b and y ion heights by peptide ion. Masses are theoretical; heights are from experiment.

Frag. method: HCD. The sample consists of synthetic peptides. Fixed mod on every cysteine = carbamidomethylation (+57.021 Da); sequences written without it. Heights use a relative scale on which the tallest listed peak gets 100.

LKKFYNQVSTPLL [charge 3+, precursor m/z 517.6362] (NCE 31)
132.102 100 y1
242.186 10 b2
245.186 10 y2
342.239 13 y3
461.761 8 b7++
511.295 23 b8++
554.811 9 b9++
605.335 96 b10++
653.861 13 b11++
680.413 3 b5
710.403 17 b12++
922.515 4 b7
1021.583 5 b8
1108.615 3 b9
1209.663 5 b10

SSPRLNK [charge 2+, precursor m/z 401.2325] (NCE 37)
147.113 45 y1
175.071 28 b2
261.156 6 y2
314.200 22 y5++
357.716 7 y6++
374.240 9 y3
428.225 13 b4
530.341 6 y4
541.309 3 b5
627.394 100 y5
655.352 8 b6
714.426 9 y6

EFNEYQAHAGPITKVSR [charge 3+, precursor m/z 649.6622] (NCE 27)
175.119 1 y1
262.151 3 y2
277.118 12 b2
361.219 6 y3
391.161 3 b3
400.753 8 y7++
429.264 8 y8++
464.782 10 y9++
489.314 3 y4
520.204 5 b4
533.312 23 y10++
568.830 31 y11++
590.362 10 y5
632.860 31 y12++
683.267 1 b5
714.391 82 y13++
778.913 36 y14++
800.499 5 y7
835.934 100 y15++
857.520 12 y8
909.468 6 y16++
928.557 9 y9
1136.653 1 y11